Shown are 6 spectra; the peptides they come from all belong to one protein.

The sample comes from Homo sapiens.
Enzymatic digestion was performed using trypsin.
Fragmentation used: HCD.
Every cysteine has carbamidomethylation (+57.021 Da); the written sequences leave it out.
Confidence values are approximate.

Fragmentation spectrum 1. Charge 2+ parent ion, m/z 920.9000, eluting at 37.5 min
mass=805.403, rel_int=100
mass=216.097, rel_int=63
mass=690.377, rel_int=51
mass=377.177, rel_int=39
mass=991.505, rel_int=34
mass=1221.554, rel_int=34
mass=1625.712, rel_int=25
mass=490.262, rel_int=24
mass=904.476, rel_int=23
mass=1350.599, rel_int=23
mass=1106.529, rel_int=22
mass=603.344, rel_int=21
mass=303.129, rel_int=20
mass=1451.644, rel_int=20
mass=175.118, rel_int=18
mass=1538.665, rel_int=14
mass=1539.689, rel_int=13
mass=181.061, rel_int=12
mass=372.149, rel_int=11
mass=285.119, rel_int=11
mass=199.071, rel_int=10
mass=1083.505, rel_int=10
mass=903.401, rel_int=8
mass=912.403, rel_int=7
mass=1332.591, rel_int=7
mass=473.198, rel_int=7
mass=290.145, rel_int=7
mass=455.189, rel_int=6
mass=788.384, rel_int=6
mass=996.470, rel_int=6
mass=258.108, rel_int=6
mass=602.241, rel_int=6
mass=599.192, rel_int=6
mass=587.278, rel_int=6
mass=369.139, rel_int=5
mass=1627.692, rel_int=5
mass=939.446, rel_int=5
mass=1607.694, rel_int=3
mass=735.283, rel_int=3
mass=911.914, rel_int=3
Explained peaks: 175.12 is y1; 290.15 is y2; 377.18 is y3; 490.26 is y4; 603.34 is y5; 690.38 is y6; 805.40 is y7; 904.48 is y8; 991.51 is y9; 1106.53 is y10; 1221.55 is y11; 1350.60 is y12; 1451.64 is y13; 1538.67 is y14; 1625.71 is y15; 216.10 is b2; 303.13 is b3; 735.28 is b7; 788.38 is y7-NH3; 1332.59 is y12-H2O; 1607.69 is y15-H2O; 199.07 is b2-NH3; 285.12 is b3-H2O; 372.15 is b4-H2O; 473.20 is b5-H2O; 602.24 is b6-H2O
Suggested sequence: SQSSTEDDSVDSLLSDR (0.99)

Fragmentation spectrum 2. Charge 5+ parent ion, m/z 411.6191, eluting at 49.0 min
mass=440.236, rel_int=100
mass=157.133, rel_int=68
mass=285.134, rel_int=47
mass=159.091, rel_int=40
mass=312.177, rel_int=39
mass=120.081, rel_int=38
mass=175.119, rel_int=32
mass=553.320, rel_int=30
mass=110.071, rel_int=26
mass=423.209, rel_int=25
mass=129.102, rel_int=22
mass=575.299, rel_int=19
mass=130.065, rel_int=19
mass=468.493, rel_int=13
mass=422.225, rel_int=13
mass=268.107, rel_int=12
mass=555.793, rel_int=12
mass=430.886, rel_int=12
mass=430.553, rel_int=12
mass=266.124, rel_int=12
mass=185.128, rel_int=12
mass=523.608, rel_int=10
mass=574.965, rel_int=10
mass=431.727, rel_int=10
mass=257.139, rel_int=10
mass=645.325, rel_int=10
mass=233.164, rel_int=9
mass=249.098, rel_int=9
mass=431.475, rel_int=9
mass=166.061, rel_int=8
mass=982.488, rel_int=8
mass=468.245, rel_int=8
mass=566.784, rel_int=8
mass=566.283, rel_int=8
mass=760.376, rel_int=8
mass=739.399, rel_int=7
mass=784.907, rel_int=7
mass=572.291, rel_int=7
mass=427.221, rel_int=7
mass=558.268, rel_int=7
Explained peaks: 175.12 is y1; 312.18 is y2; 440.24 is y3; 553.32 is y4; 739.40 is y5; 427.22 is y6++; 982.49 is y7; 555.79 is y8++; 574.97 is y13+++; 185.13 is b2; 422.23 is y3-H2O; 423.21 is y3-NH3; 784.91 is y12-NH3++; 157.13 is a2; 257.14 is internal-FH-CO; 266.12 is internal-HQ; 285.13 is internal-FH; 558.27 is internal-KENW; 110.07 is immonium H; 120.08 is immonium F; 159.09 is immonium W; 575.30 is y13+++ 13C
Suggested sequence: ALFHQFSLKENWLQHR (0.99)

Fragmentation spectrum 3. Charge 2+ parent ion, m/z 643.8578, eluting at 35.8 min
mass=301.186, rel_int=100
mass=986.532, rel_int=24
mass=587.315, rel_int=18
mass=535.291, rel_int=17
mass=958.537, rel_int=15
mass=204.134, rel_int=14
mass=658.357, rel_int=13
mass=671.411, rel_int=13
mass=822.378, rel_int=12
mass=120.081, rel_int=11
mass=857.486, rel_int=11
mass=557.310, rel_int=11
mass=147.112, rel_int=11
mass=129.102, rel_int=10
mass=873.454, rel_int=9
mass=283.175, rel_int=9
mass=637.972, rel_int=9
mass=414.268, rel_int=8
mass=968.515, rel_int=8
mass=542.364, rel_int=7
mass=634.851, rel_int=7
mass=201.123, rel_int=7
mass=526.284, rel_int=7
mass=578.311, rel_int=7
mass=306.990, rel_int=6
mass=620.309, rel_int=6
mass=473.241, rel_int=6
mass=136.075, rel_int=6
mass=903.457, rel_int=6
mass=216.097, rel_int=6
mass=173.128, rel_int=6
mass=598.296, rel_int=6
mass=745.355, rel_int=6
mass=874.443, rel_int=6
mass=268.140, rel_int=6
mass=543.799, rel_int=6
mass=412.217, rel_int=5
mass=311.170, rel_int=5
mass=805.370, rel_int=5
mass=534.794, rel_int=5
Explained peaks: 147.11 is y1; 204.13 is y2; 301.19 is y3; 414.27 is y4; 542.36 is y5; 671.41 is y6; 857.49 is y7; 958.54 is y8; 543.80 is y9++; 587.32 is y10++; 201.12 is b2; 745.36 is b6; 873.45 is b7; 986.53 is b8; 129.10 is y1-H2O; 283.18 is y3-H2O; 534.79 is y9-H2O++; 535.29 is y9-NH3++; 578.31 is y10-H2O++; 311.17 is b3-H2O; 412.22 is b4-H2O; 598.30 is b5-H2O; 968.52 is b8-H2O; 173.13 is a2; 634.85 is parent-H2O++; 216.10 is internal-SQ; 557.31 is internal-WEKI
Suggested sequence: LSQTWEKIPGK (0.99)

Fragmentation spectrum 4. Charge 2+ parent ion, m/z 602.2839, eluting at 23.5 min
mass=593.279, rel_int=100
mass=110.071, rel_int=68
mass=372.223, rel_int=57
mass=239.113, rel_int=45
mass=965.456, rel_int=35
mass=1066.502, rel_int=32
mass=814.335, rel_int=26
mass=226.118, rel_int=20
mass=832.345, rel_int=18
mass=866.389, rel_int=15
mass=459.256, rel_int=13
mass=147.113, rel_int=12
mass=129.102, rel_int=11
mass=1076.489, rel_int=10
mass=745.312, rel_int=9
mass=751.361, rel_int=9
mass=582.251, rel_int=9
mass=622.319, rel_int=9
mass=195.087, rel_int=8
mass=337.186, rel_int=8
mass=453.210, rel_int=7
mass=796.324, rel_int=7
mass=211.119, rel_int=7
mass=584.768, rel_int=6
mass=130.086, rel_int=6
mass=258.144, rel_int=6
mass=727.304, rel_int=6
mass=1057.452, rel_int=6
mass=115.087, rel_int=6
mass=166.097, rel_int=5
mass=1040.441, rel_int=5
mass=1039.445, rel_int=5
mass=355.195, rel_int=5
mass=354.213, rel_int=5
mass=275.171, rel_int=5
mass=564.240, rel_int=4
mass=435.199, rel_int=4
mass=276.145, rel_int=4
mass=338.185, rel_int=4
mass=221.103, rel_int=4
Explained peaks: 147.11 is y1; 275.17 is y2; 372.22 is y3; 459.26 is y4; 622.32 is y5; 751.36 is y6; 866.39 is y7; 965.46 is y8; 1066.50 is y9; 239.11 is b2; 338.19 is b3; 453.21 is b4; 582.25 is b5; 745.31 is b6; 832.35 is b7; 1057.45 is b9; 129.10 is y1-H2O; 130.09 is y1-NH3; 258.14 is y2-NH3; 354.21 is y3-H2O; 355.20 is y3-NH3; 221.10 is b2-H2O; 435.20 is b4-H2O; 564.24 is b5-H2O; 727.30 is b6-H2O; 814.34 is b7-H2O; 1039.45 is b9-H2O; 211.12 is a2; 593.28 is parent-H2O++; 226.12 is internal-PQ; 110.07 is immonium H; 1040.44 is b9-H2O 13C
Suggested sequence: HTVDEYSPQK (0.99)

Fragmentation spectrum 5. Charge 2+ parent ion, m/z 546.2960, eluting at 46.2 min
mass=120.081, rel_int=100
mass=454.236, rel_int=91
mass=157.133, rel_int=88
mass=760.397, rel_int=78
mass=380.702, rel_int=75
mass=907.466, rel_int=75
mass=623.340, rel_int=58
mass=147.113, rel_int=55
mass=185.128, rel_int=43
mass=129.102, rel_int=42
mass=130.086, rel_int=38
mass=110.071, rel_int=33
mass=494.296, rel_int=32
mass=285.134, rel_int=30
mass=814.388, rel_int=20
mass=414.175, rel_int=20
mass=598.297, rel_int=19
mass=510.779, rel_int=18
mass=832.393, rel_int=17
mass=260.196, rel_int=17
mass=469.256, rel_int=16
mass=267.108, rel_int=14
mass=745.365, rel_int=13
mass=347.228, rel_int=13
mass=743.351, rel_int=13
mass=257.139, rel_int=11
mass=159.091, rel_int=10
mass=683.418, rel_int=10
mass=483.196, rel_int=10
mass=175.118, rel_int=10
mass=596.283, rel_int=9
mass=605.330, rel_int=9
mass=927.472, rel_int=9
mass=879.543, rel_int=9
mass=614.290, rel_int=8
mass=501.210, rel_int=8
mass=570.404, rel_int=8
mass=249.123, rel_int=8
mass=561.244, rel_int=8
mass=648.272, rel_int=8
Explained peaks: 147.11 is y1; 260.20 is y2; 347.23 is y3; 494.30 is y4; 623.34 is y5; 760.40 is y6; 380.70 is y6++; 907.47 is y7; 454.24 is y7++; 510.78 is y8++; 185.13 is b2; 469.26 is b4; 598.30 is b5; 745.37 is b6; 832.39 is b7; 129.10 is y1-H2O; 130.09 is y1-NH3; 605.33 is y5-H2O; 814.39 is b7-H2O; 927.47 is b8-H2O; 157.13 is a2; 257.14 is internal-FH-CO; 267.11 is internal-HQ[Deamidated]; 285.13 is internal-FH; 414.18 is internal-FHQ[Deamidated]; 501.21 is internal-HQ[Deamidated]FS; 561.24 is internal-FHQ[Deamidated]F; 110.07 is immonium H; 120.08 is immonium F
Suggested sequence: ALFHQ[Deamidated]FSLK (0.99)

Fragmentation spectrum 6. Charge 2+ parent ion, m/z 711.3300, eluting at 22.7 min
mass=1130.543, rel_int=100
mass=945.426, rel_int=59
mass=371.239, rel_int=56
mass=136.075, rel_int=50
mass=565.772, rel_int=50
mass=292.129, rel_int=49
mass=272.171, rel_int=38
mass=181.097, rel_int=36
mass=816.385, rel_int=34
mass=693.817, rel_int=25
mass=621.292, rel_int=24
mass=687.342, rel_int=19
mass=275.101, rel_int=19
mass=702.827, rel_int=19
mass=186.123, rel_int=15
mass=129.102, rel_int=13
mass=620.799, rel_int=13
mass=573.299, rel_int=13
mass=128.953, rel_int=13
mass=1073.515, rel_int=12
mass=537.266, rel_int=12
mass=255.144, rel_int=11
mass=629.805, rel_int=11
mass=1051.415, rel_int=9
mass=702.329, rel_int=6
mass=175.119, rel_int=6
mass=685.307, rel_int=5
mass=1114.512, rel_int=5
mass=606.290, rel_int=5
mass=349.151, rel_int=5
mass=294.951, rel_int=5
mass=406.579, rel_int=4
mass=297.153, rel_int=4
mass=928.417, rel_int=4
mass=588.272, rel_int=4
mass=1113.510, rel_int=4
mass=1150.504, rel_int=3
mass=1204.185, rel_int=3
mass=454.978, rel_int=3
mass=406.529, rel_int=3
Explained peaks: 175.12 is y1; 272.17 is y2; 371.24 is y3; 573.30 is y5; 687.34 is y6; 816.39 is y7; 945.43 is y8; 1073.52 is y9; 537.27 is y9++; 1130.54 is y10; 565.77 is y10++; 629.81 is y11++; 292.13 is b2; 349.15 is b3; 606.29 is b5; 1150.50 is b10; 255.14 is y2-NH3; 1113.51 is y10-NH3; 620.80 is y11-H2O++; 621.29 is y11-NH3++; 275.10 is b2-NH3; 588.27 is b5-H2O; 702.33 is parent-H2O++; 702.83 is parent-NH3++; 186.12 is internal-GK; 136.08 is immonium Y; 1114.51 is y10-NH3 13C
Suggested sequence: YQGKEENSDVPR (0.90)

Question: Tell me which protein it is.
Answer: Rap guanine nucleotide exchange factor 5 (RAPGEF5, Q92565).

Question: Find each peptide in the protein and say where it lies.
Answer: SQSSTEDDSVDSLLSDR (53-69), YQGKEENSDVPR (131-142), HTVDEYSPQK (206-215), ALFHQFSLK (219-227), ALFHQFSLKENWLQHR (219-234), LSQTWEKIPGK (451-461).

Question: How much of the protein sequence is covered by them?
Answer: 66 of 580 residues; coverage 11%.